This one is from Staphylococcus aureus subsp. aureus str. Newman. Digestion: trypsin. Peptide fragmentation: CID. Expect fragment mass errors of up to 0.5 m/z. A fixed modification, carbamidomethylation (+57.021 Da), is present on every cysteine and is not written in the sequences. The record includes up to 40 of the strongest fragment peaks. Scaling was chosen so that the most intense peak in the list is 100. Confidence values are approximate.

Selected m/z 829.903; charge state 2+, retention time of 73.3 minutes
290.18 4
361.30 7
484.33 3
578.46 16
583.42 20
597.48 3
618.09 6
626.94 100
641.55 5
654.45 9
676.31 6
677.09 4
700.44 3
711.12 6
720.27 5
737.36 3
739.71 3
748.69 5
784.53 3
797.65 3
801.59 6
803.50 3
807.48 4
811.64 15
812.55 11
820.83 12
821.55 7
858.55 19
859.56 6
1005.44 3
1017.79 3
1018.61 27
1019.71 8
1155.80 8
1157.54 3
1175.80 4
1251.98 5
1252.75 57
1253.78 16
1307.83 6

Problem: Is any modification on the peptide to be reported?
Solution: Yes, it is modified: a heavy SILAC label on R15.

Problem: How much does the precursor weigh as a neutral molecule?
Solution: Neutral mass = 2 × (m/z − 1.00728) = 1657.791 Da.

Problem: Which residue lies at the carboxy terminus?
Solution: R (arginine).

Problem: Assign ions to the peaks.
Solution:
y4 484.33
y5 +L 597.48
y6 +G 654.45
y8 +GF 858.55
y9 +C 1018.61
y10 +H 1155.80
y10^2+ 578.46
y11 +P 1252.75
y11^2+ 626.94
y14^2+ +GSV 748.69
b6 641.55
b9 +CGF 1005.44
b11 +GL 1175.80
y7-17 784.53
y13-18^2+ 711.12
b3-18 290.18
precursor-18^2+ 820.83
y8 13C 859.56
y9 13C 1019.71
y11 13C 1253.78

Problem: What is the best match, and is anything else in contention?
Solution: YGSVPHCGFGLGLER[+10.0083] 99%